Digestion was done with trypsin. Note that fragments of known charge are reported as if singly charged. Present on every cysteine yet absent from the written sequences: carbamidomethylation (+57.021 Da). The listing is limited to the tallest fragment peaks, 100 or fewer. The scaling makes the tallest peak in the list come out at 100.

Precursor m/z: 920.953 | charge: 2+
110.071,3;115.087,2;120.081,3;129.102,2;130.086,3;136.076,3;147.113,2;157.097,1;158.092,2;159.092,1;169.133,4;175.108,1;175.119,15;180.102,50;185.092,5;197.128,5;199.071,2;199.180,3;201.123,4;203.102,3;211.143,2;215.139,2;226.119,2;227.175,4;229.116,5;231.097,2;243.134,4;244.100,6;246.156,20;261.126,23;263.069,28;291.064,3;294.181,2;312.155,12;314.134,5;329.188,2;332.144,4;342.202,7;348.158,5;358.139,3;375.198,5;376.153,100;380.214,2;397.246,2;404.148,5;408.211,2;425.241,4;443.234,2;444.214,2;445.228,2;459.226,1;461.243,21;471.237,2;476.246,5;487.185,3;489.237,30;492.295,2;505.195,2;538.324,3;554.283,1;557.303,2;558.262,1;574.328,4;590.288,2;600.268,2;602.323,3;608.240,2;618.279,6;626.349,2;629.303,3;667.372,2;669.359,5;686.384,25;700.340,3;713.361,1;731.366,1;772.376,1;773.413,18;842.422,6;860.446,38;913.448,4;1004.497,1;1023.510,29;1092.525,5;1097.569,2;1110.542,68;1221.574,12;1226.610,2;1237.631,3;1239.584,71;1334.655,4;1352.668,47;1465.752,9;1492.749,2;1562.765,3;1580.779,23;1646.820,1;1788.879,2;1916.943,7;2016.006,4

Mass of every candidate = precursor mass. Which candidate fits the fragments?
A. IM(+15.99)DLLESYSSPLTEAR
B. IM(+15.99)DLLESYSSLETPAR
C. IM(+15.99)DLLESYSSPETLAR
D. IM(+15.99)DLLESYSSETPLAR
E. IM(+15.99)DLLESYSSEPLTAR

Final answer: A, IM(+15.99)DLLESYSSPLTEAR. Matched b and y ions per candidate: 18 for A, 16 for B, 16 for C, 16 for D and 16 for E.

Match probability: 99%
Interpreted peaks:
immonium Y: 136.076
SP-CO internal: 157.097
y1-NH3: 158.092
y1: 175.119
SP internal: 185.092
b2-CH4SO: 197.128
LL-CO internal: 199.180
DL-CO internal: 201.123
TE-CO internal: 203.102
PL internal: 211.143
LT internal: 215.139
LL internal: 227.175
DL internal: 229.116
TE internal: 231.097
LE internal: 243.134
y2: 246.156
b2: 261.126
M(+15.99)D internal: 263.069
b3-CH4SO: 312.155
DLL internal: 342.202
a3: 348.158
b3-H2O: 358.139
y3: 375.198
b3: 376.153
b4-CH4SO: 425.241
a4: 461.243
y4: 476.246
b4: 489.237
b5-CH4SO: 538.324
a5: 574.328
b5: 602.323
y6-NH3: 669.359
y6: 686.384
b6: 731.366
y7: 773.413
y8: 860.446
b9-CH4SO: 1004.497
y9: 1023.510
y10-H2O: 1092.525
y10: 1110.542
y11-H2O: 1221.574
y11: 1239.584
y12-H2O: 1334.655
y12: 1352.668
y13: 1465.752
y14-H2O: 1562.765
y14: 1580.779